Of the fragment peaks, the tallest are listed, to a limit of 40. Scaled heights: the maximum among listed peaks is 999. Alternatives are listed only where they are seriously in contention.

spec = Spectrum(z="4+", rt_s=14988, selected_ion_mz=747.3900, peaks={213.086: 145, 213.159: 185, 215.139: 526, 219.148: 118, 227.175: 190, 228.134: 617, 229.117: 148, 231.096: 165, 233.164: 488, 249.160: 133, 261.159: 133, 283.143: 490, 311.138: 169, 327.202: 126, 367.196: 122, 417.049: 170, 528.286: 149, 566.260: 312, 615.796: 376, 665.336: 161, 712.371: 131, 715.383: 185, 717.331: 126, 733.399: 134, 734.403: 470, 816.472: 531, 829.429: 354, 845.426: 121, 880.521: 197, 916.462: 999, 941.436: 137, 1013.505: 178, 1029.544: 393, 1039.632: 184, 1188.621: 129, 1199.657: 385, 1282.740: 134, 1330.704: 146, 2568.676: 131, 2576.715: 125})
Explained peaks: 715.383 = y6; 829.429 = y7; 916.462 = y8; 1029.544 = y9; 1199.657 = y11; 1330.704 = y12; 845.426 = b8; 566.260 = b11 2+; 615.796 = b12 2+; 665.336 = b13 2+; 327.202 = VVQ internal
Ranking: {"HVDAHATLNDGVVVQVMGLLSNNNQALR picked at isotope +1": 0.90}
PTMs: none
Formula: C126H209N41O41S
Bonds covered: 10 of 27
From protein: Ras GTPase-activating protein-binding protein 1 (G3BP1, Q13283)
Location: 79-106
Species: Homo sapiens
Precursor neutral mass: 2985.531 Da (M+1 peak)

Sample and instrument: The material is from Homo sapiens. Experimental condition: material: eutopic endometrial stromal cells; clinical group: control (no endometriosis); method: SILAC spike-in standard, Q Exactive LC-MS/MS. Protease used: trypsin. Precursors were fragmented using HCD.